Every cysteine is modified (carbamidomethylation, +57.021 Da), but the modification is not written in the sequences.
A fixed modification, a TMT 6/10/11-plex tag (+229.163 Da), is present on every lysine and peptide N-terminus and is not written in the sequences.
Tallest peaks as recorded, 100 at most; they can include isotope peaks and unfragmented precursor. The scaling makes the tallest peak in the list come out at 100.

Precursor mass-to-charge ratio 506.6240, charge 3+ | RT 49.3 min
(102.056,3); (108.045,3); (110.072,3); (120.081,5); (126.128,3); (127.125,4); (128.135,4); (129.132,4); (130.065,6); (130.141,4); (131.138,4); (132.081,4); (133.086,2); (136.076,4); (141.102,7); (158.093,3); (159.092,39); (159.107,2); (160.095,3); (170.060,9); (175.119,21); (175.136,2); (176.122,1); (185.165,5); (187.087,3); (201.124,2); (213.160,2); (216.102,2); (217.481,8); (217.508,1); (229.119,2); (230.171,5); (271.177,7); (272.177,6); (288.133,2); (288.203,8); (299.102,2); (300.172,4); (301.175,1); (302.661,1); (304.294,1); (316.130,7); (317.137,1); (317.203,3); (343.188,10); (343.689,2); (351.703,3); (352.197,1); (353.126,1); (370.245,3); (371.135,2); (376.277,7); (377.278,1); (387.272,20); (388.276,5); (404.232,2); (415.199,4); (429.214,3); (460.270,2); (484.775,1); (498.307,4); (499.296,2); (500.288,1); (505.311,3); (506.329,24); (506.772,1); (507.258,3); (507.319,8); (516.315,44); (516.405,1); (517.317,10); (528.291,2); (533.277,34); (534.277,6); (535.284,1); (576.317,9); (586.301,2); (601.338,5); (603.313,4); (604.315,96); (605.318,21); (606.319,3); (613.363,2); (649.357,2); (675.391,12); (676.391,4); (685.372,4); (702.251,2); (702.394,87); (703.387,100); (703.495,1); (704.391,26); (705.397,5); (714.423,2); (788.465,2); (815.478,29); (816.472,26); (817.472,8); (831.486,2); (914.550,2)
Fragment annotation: y1+ = 175.119, y2+ = 288.203, y3+ = 387.272, y4+ = 516.315, y5+ = 702.394, y5++ = 351.703, y6+ = 815.478, y7+ = 914.550, y10++ = 601.338, b1+ = 317.203, b2+ = 404.232, b3+ = 533.277, b4+ = 604.315, b5+ = 703.387, y1-NH3+ = 158.093, y2-NH3+ = 271.177, y3-NH3+ = 370.245, y4-H2O+ = 498.307, y5-NH3++ = 343.188, b4-H2O+ = 586.301, b5-H2O+ = 685.372, a4+ = 576.317, a5+ = 675.391, internal VI-CO = 185.165, internal EV-CO = 201.124, internal VI = 213.160, internal EV = 229.119, internal IW-CO = 272.177, internal WE-CO = 288.133, internal IW = 300.172, internal WE = 316.130, internal WEV = 415.199, internal IWE = 429.214, imm E = 102.056, imm W = 159.092, whole tag = 230.171, tag reporter = 126.128, tag reporter = 127.125, tag reporter = 128.135, tag reporter = 129.132, tag reporter = 130.141, tag reporter = 131.138, imm W 13C = 160.095, y1+ 13C = 176.122, internal IW 13C = 301.175, y5-NH3++ 13C = 343.689, y3+ 13C = 388.276, y4+ 13C = 517.317, b3+ 13C = 534.277, b3+ 13C2 = 535.284, b4+ 13C = 605.318, b4+ 13C2 = 606.319, a5+ 13C = 676.391, b5+ 13C = 704.391, b5+ 13C2 = 705.397
Candidate sequences:
* SSEAVIWEVLR 0.99
PTMs: only the fixed ones | Elemental formula: C66[13C]4H113N16[15N]O20 | Monoisotopic mass: 1516.8452 Da | Precursor mass error: +3.2 ppm | Intensity explained: 80% | Bond coverage: 10 of 10 | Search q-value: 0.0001 | Protein match: Melanoma-associated antigen D1 (Maged2, A0A0G2K8U1)

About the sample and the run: The biological source of the sample is Rattus norvegicus. Sample conditions: material: adenohypophysis; multiplexed conditions: negative control and GnRH (gonadorelin) treated. The sample was digested using trypsin. Which instrument and fragmentation? Q Exactive HF and HCD.